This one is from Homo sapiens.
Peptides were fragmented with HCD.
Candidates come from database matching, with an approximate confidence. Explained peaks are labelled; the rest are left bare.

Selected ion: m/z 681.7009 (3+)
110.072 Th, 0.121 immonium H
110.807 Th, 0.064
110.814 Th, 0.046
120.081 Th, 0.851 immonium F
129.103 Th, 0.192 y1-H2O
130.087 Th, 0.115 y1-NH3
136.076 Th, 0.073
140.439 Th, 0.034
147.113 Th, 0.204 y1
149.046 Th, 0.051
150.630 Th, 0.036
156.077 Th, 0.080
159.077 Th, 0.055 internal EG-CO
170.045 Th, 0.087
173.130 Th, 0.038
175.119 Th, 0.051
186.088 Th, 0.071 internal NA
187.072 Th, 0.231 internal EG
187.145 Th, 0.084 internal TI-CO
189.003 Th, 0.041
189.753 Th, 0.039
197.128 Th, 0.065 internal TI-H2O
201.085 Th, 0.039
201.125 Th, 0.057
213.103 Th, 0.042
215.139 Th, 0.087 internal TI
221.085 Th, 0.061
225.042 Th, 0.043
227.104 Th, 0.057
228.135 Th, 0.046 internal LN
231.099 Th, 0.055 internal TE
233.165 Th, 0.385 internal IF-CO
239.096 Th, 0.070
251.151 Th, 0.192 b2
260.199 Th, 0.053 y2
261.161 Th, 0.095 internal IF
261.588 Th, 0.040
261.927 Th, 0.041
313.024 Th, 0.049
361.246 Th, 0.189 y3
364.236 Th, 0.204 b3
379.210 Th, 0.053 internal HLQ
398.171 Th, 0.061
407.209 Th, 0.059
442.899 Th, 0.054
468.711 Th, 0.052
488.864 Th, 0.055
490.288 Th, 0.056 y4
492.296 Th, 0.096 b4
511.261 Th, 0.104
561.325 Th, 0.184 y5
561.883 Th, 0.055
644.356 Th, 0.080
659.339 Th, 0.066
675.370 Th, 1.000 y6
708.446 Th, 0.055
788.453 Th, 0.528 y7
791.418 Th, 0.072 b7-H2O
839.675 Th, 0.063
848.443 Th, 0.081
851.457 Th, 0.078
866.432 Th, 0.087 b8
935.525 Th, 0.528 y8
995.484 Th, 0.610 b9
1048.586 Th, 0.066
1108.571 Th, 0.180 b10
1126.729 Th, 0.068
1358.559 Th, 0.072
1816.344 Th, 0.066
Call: LHLQSTEGEIFLNAETIK
How sure: 99%
Theoretical neutral mass: 2042.0684 Da
Precursor mass error: +6.1 ppm
From protein: Zeta-sarcoglycan (SGCZ, Q96LD1)
Organism: Homo sapiens